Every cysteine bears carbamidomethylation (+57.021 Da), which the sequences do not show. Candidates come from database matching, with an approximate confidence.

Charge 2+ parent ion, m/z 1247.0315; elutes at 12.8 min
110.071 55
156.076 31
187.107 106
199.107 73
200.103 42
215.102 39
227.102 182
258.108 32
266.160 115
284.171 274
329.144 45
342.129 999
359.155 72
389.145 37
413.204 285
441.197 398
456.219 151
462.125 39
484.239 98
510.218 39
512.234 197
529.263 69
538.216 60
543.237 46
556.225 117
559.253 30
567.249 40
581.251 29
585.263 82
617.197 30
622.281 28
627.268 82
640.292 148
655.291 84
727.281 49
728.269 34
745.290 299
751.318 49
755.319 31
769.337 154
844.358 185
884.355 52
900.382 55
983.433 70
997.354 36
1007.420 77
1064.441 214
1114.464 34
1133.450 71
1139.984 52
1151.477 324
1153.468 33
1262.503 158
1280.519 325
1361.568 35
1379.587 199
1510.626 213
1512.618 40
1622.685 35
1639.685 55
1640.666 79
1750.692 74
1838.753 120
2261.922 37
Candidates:
1) DVPEDVAQEMVESGYVCEGDHK [high]
Modified residues: only the fixed ones
Formula: C103H157N27O41S2
Theoretical neutral mass: 2492.0472 Da
Mass error: +0.5 ppm
Explained intensity: 83%
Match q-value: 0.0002
Precursor neutral mass: 2492.048 Da
Peaks accounted for:
- 110.071: Imm-H
- 187.107: a2
- 199.107: int(PE-CO)
- 200.103: int(AQ)
- 215.102: b2
- 227.102: int(PE)
- 258.108: int(QE)
- 266.160: y2-H2O
- 284.171: y2
- 329.144: int(AQE)
- 342.129: int(PED)
- 389.145: int(QEM)
- 413.204: a4
- 441.197: b4
- 456.219: y4
- 462.125: int(CEGD)
- 512.234: int(PEDVA)
- 538.216: b5-H2O
- 556.225: b5
- 567.249: y5-H2O
- 585.263: y5
- 640.292: int(PEDVAQ)
- 655.291: b6
- 727.281: y6-H2O
- 728.269: y6-NH3
- 745.290: y6
- 844.358: y7
- 983.433: b9
- 1007.420: y8
- 1064.441: y9
- 1114.464: b10
- 1139.984: y20^2
- 1151.477: y10
- 1262.503: y11-H2O
- 1280.519: y11
- 1361.568: y12-H2O
- 1379.587: y12
- 1510.626: y13
- 1750.692: y15-NH3
- 1838.753: y16
- 2261.922: y20-NH3

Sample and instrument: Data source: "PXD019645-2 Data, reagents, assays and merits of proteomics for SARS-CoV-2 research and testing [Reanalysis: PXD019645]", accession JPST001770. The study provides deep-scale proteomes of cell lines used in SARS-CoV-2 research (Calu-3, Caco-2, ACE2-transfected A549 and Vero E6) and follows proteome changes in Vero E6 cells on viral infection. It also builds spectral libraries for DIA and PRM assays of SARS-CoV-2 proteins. Proteins were subjected to digestion with trypsin. What were the spectra measured on? Orbitrap Fusion Lumos.